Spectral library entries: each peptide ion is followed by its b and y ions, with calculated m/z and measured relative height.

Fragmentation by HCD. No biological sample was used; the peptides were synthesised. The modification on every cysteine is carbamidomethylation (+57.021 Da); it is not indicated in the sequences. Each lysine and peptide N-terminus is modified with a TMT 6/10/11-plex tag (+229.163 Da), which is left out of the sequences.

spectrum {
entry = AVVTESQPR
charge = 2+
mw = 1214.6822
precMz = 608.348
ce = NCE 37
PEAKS
1) Peak: 175.12 / 6001 y(1)
2) Peak: 272.17 / 4500 y(2)
3) Peak: 301.21 / 8901 b(1)
4) Peak: 400.23 / 500 y(3)
5) Peak: 400.28 / 7798 b(2)
6) Peak: 487.26 / 7500 y(4)
7) Peak: 499.34 / 7998 b(3)
8) Peak: 616.30 / 1200 y(5)
9) Peak: 717.35 / 4500 y(6)
10) Peak: 729.43 / 10000 b(5)
11) Peak: 915.49 / 8198 y(8)
12) Peak: 944.53 / 4700 b(7)
}

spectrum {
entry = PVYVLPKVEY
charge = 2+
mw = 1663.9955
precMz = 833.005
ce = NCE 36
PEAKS
1) Peak: 327.22 / 200 b(1)
2) Peak: 426.29 / 3501 b(2)
3) Peak: 589.35 / 4900 b(3)
4) Peak: 628.41 / 1700 b(7) 2+
5) Peak: 677.95 / 1000 b(8) 2+
6) Peak: 688.42 / 5898 b(4)
7) Peak: 742.47 / 1400 b(9) 2+
8) Peak: 767.45 / 500 y(4)
9) Peak: 801.51 / 5200 b(5)
10) Peak: 864.50 / 10000 y(5)
11) Peak: 977.59 / 3201 y(6)
12) Peak: 1076.66 / 1200 y(7)
13) Peak: 1239.72 / 1200 y(8)
14) Peak: 1338.79 / 300 y(9)
}

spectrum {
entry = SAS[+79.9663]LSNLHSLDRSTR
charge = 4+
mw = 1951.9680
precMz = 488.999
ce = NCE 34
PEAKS
1) Peak: 175.12 / 1500 y(1)
2) Peak: 260.15 / 1300 y(4) 2+
3) Peak: 276.17 / 100 y(2)
4) Peak: 317.20 / 500 b(1)
5) Peak: 324.51 / 2100 y(8) 3+
6) Peak: 362.20 / 1000 y(9) 3+
7) Peak: 363.20 / 600 y(3)
8) Peak: 374.21 / 500 y(6) 2+
9) Peak: 388.24 / 1200 b(2)
10) Peak: 400.21 / 600 y(10) 3+
11) Peak: 417.73 / 5298 y(7) 2+
12) Peak: 429.23 / 900 y(11) 3+
13) Peak: 486.25 / 10000 y(8) 2+
14) Peak: 519.30 / 500 y(4)
15) Peak: 542.80 / 3301 y(9) 2+
16) Peak: 599.82 / 3301 y(10) 2+
17) Peak: 634.33 / 800 y(5)
18) Peak: 643.33 / 2200 y(11) 2+
}